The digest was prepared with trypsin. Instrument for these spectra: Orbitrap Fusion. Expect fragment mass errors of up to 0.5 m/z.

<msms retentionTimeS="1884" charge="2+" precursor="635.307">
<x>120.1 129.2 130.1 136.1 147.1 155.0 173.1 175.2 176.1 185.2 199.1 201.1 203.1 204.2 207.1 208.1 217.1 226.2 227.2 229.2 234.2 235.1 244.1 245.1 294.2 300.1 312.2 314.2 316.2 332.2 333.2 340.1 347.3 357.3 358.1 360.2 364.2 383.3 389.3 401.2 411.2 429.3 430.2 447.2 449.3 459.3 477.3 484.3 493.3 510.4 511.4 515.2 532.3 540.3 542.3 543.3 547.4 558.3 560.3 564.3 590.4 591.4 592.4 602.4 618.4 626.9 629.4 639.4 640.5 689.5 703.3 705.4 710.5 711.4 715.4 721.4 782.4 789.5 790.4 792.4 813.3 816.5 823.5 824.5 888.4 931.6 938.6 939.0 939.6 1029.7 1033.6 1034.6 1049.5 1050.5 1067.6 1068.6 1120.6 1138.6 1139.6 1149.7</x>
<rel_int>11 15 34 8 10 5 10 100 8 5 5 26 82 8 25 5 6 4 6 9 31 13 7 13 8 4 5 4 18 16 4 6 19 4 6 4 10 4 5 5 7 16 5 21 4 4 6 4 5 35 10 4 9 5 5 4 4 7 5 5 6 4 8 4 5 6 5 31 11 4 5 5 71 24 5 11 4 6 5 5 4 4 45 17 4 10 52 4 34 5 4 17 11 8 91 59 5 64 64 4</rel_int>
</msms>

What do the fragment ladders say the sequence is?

In neutral form, the 2+ precursor at m/z 635.307 has a mass of 1268.599 Da.

y ions read from the C-terminal end; the starting point is water plus a proton (19.018):
y1 147.1: +128.1 = K/Q
y2 234.2: +87.1 = S
y3 347.3: +113.1 = L/I
y4 510.4: +163.1 = Y
y5 639.4: +129.0 = E
y6 710.5: +71.1 = A
y7 823.5: +113.0 = L/I
y8 938.6: +115.1 = D
y9 1067.6: +129.0 = E
y10 1138.6: +71.0 = A
Last y ion to MH+: 131.0 = M

In the b series, reading runs from the N-terminus and begins at a proton (1.007):
b2 203.1: +202.1 = a gap that could be A + M, or D + S, or T + T
b3 332.2: +129.1 = E
b4 447.2: +115.0 = D
b5 560.3: +113.1 = L/I

The matched peptide is MAEDLAEYLSK, calculated mass 1268.596 Da. Note that the steps do not separate L from I or K from Q.

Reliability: 99%
Fragment annotation:
- 129.2: y1-H2O
- 136.1: Imm-Y
- 147.1: y1
- 175.2: a2
- 185.2: b2-H2O
- 203.1: b2
- 234.2: y2
- 314.2: b3-H2O
- 332.2: b3
- 347.3: y3
- 429.3: b4-H2O
- 447.2: b4
- 510.4: y4
- 511.4: y4 M+1
- 532.3: a5
- 542.3: b5-H2O
- 560.3: b5
- 639.4: y5
- 640.5: y5 M+1
- 710.5: y6
- 711.4: y6 M+1
- 823.5: y7
- 824.5: y7 M+1
- 938.6: y8
- 1049.5: y9-H2O
- 1067.6: y9
- 1068.6: y9 M+1
- 1120.6: y10-H2O
- 1138.6: y10